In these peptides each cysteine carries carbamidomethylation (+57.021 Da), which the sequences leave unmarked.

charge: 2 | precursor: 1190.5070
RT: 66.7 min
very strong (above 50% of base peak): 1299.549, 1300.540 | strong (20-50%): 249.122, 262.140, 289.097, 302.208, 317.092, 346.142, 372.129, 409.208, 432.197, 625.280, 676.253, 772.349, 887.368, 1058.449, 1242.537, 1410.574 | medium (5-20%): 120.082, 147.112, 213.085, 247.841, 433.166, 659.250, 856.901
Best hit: EFSSCQTLQGPSGNDFTDFDK (90%)
Molecular formula: C101H146N26O39S
Monoisotopic mass: 2378.9961 Da
Precursor mass error: +1.4 ppm
Matched intensity: 64%
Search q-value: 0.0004
Source protein: Uncharacterized protein (PTTT1_LOCUS47237, A0A8J9TLQ0)
Location: 116-136
Species: Phaeodactylum tricornutum
Observed mass: 2378.999 Da
What each peak is:
mz,ion
147.11,y1
262.14,y2
409.21,y3
625.28,y5
772.35,y6
887.37,y7
1058.45,y9
1242.54,y11
1299.55,y12
1410.57,y13-NH3
346.14,b3-H2O
433.17,b4-H2O
249.12,a2
289.10,CQ internal
120.08,immonium F

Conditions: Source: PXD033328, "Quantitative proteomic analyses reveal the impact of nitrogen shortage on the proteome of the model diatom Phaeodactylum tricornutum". Sampled organism(s): Phaeodactylum tricornutum. Experimental condition: strain: Pt1 CCMP2561; material: cells; time: 7 days. Digestion of the proteins employed trypsin. Instrument: Q Exactive HF; fragmentation: HCD.